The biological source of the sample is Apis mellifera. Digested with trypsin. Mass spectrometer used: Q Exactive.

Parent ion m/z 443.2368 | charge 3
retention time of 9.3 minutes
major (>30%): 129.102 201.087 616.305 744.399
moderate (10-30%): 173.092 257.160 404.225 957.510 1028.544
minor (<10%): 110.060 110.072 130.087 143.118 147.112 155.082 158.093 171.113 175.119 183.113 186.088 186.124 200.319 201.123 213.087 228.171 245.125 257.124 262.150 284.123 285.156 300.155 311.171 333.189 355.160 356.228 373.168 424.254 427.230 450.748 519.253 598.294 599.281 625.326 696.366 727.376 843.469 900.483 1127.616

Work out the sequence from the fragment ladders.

The precursor is at m/z 443.2368, its charge is 3+, and its neutral mass is 1326.689 Da.

y ladder, read from the C-terminal end, beginning with water plus a proton (19.018):
y1 175.119: +156.101 = R
y2 262.150: +87.031 = S
y3 333.189: +71.039 = A
y4 404.225: +71.036 = A
y5 519.253: +115.028 = D
y6 616.305: +97.052 = P
y7 744.399: +128.094 = K
y8 843.469: +99.070 = V
y9 900.483: +57.014 = G
y10 957.510: +57.027 = G
y11 1028.544: +71.034 = A
y12 1127.616: +99.072 = V
Last y ion to whole peptide (MH+): 200.08 = a gap that may be A + E (this step gives no order)

Here is the b series, read from the N-terminus and starting from a proton (1.007):
b2 201.087: +200.080 = a gap that may be A + E (this step gives no order)
b3 300.155: +99.068 = V

These singly charged ions give only part of the sequence: (200.080 Da)VAGGVKPDAASR.

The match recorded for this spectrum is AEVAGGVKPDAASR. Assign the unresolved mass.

200.080: AE, 200.080 by calculation
Total: 1326.689 Da calculated, 1326.689 Da from the precursor.

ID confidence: confident
Ions assigned: y1 = 175.119, y2 = 262.150, y3 = 333.189, y4 = 404.225, y5 = 519.253, y6 = 616.305, y7 = 744.399, y8 = 843.469, y9 = 900.483, y9^2 = 450.748, y10 = 957.510, y11 = 1028.544, y12 = 1127.616, b2 = 201.087, b3 = 300.155, y1-NH3 = 158.093, y2-NH3 = 245.125, y6-H2O = 598.294, y6-NH3 = 599.281, y7-NH3 = 727.376, a2 = 173.092, internal-VA-CO = 143.118, internal-VA = 171.113, internal-AGG = 186.088, internal-PD = 213.087, internal-VK = 228.171, internal-PDA = 284.123, internal-VAGG = 285.156, internal-PDAA = 355.160